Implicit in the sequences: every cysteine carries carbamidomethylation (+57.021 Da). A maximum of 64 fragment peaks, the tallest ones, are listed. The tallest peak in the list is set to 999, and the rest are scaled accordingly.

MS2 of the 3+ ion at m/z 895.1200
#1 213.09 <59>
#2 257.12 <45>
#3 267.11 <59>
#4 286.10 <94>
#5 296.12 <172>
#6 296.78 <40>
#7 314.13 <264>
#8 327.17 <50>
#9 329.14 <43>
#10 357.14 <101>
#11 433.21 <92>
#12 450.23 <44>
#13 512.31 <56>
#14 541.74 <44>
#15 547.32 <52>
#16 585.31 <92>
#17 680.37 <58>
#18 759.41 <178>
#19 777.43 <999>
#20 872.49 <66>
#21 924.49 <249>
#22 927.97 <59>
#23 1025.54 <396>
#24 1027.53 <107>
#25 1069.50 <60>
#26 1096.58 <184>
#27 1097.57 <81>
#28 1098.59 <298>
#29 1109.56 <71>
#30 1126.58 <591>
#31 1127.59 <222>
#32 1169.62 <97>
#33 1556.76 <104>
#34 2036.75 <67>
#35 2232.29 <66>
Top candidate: ETVSQRPGATVPTDFATFPSSAFLR at M+1
ID confidence: 0.90
Elemental formula: C120H184N32O38 | Calculated monoisotopic mass: 2681.3449 Da | Intensity explained: 74% | Bonds covered: 7 of 24 | Taxon: Homo sapiens | Order not fixed by the main ion series: E1-T10, P12-F15, S20-R25
Assignments:
213.09	b_2-H2O
296.12	int PTD-H2O
314.13	int PTD
327.17	int PGAT
433.21	int TFPS
680.37	y_6
759.41	y_7-H2O
777.43	y_7
924.49	y_8
1025.54	y_9
1027.53	b_10
1096.58	y_10
1098.59	a_11
1109.56	b_11-NH3
1126.58	b_11
1556.76	y_14

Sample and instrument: The sample comes from Homo sapiens. Conditions of this sample: material: cultured cells; fraction: HILIC fraction 12. The peptides result from digestion with trypsin. Fragmentation | HCD.